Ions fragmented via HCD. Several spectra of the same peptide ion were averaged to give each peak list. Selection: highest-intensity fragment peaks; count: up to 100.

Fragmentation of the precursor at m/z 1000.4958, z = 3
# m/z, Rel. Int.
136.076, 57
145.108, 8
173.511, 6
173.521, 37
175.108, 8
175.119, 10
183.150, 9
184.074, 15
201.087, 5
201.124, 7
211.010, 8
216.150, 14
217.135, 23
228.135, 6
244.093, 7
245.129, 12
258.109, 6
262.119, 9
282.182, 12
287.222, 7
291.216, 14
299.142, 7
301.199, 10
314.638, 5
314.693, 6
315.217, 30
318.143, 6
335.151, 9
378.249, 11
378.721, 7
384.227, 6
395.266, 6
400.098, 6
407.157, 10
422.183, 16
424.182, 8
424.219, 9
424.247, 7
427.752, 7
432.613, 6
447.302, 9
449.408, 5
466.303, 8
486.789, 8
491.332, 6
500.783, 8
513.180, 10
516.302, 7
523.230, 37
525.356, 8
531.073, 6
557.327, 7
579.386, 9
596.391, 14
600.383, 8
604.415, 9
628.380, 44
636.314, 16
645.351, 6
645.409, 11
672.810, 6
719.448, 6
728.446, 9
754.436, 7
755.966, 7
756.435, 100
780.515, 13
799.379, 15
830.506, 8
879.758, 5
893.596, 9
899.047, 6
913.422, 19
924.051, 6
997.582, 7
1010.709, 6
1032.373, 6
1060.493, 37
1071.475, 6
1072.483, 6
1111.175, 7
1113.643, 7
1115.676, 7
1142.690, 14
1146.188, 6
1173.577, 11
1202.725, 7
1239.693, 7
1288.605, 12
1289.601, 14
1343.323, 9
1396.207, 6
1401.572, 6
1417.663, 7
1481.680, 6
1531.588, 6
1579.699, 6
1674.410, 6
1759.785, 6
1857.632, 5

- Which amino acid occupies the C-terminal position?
  That is arginine (R).

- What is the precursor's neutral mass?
  That works out to 2998.466 Da: (m/z − 1.00728) × 3.

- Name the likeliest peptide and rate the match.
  {"[iTRAQ4plex]-LQELQPFLGSYYQDIFNYITSC[Carbamidomethyl]R": "99%"}

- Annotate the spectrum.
  175.12 is y1 +R, 335.15 is y2 +C[Carbamidomethyl], 422.18 is y3 +S, 523.23 is y4 +T, 262.12 is y4^2+, 636.31 is y5 +I, 799.38 is y6 +Y, 913.42 is y7 +N, 1060.49 is y8 +F, 1173.58 is y9 +I, 1288.61 is y10 +D, 628.38 is b4, 756.44 is b5 +Q, 1113.64 is b8 +PFL, 1239.69 is b10-18, 600.38 is a4, 728.45 is a5, 407.16 is YQD internal, 136.08 is imm Y, 145.11 is intact tag, 1289.60 is y10 iso1

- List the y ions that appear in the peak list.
  y1, y2, y3, y4, y5, y6, y7, y8, y9 and y10.

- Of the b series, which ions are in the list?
  b4, b5 and b8.

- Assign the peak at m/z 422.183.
  The peak at m/z 422.183 is the ion y3, which here means the last 3 residues (SCR), charge 1+.